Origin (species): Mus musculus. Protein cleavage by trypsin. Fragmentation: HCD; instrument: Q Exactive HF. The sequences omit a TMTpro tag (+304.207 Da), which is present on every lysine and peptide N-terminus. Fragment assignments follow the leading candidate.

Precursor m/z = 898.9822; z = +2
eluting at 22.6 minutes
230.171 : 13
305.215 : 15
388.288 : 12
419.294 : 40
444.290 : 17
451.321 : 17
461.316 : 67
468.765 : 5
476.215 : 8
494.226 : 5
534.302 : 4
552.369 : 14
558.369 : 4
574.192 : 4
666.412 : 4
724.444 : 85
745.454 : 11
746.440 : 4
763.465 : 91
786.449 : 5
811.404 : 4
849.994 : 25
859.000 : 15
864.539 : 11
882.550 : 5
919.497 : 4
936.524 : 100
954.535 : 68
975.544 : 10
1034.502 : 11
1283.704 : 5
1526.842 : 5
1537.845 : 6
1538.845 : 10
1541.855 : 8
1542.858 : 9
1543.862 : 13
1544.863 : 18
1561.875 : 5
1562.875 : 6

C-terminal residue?
The residue is lysine (K).

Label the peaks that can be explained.
451.321 [y1 +K], 552.369 [y2 +T], 666.412 [y3 +N], 763.465 [y4 +P], 975.544 [y6 +PD], 461.316 [b1 +R], 558.369 [b2 +P], 1034.502 [b6], 745.454 [y4-18], 746.440 [y4-17], 724.444 [b4-98], 936.524 [b6-98], 468.765 [b6-98(2+)], 849.994 [prec-98(2+)], 574.192 [internal PPS[+79.9663]PD], 305.215 [intact tag]

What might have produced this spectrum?
RPPS[+79.9663]PDPNTK
Probability: 99%

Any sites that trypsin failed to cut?
None were missed.

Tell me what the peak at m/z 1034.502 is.
At m/z 1034.502 the ion is b6, which denotes the first 6 residues (RPPSPD), charge 1+.

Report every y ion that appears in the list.
y1, y2, y3, y4 and y6.